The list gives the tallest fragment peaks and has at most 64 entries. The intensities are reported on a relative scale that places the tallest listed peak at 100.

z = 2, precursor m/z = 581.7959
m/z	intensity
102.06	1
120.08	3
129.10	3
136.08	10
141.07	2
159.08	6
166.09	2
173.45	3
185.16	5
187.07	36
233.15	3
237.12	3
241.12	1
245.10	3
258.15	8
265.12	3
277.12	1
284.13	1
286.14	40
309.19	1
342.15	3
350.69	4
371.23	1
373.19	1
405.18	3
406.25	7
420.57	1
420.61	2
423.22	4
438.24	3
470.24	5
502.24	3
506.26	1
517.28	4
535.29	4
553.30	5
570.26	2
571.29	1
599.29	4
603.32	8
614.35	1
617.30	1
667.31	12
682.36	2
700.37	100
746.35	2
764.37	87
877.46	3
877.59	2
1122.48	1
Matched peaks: 102.06 [immonium E]; 120.08 [immonium F]; 159.08 [a2]; 166.09 [y1]; 187.07 [b2]; 245.10 [int PM[Oxidation]]; 258.15 [a3]; 277.12 [y2-18]; 286.14 [b3]; 342.15 [int PPM[Oxidation]]; 373.19 [int PM[Oxidation]K]; 405.18 [int M[Oxidation]KE]; 423.22 [y3]; 470.24 [int PPM[Oxidation]K]; 502.24 [int PM[Oxidation]KE]; 506.26 [y4-64]; 570.26 [y4]; 599.29 [int PPM[Oxidation]KE]; 603.32 [y5-64]; 667.31 [y5]; 700.37 [y6-64]; 746.35 [y6-18]; 764.37 [y6]; 877.46 [y7]
Top hit: GEVIPPM[Oxidation]KEF [confident]
Calculated mass: 1161.5740 Da
Precursor mass error: +2.8 ppm
Protein: NADH dehydrogenase [ubiquinone] 1 beta subcomplex subunit 6 (NDUFB6, O95139)
Species: Homo sapiens
Neutral mass: 1161.577 Da
Order not shown by the fragments: G1-E2, K8-E9

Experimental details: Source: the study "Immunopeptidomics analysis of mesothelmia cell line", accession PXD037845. organism=Homo sapiens. No digest: the peptides were measured without adding a protease. Data acquired on Orbitrap Fusion.